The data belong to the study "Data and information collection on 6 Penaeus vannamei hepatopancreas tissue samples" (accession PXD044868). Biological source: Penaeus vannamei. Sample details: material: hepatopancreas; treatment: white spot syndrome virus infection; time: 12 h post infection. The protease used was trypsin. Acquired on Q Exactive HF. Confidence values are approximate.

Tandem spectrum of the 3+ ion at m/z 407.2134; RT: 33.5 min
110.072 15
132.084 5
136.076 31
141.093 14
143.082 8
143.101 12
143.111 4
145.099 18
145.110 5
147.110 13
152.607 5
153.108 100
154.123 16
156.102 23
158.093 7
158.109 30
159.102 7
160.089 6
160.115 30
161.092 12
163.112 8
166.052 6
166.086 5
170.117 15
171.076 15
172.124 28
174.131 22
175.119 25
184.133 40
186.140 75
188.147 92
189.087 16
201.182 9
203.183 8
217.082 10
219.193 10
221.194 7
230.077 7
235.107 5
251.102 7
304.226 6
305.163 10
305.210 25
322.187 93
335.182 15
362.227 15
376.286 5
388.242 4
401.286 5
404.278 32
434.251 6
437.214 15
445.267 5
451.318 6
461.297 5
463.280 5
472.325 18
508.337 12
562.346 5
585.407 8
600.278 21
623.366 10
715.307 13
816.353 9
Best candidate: [iTRAQ8plex]-VTDYDFR
Estimated confidence: very strong, 99%
Precursor error: -0.3 ppm; Bonds covered: 6 of 6; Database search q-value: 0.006; Protein: Coiled-coil domain-containing protein 81 (C7M84_011338, A0A423T1F0); Residues: 842-848; Organism: Penaeus vannamei; Neutral mass: 1218.618 Da; Residues whose order the peaks leave open: none
Ion assignments: {"y1 +R": 175.119, "y2 +F": 322.187, "y3 +D": 437.214, "y4 +Y": 600.278, "y5 +D": 715.307, "y6 +T": 816.353, "b1 +[iTRAQ8plex]-V": 404.278, "y1-NH3": 158.093, "y2-NH3": 305.163, "a1": 376.286, "immonium Y": 136.076, "tag ion": 305.210}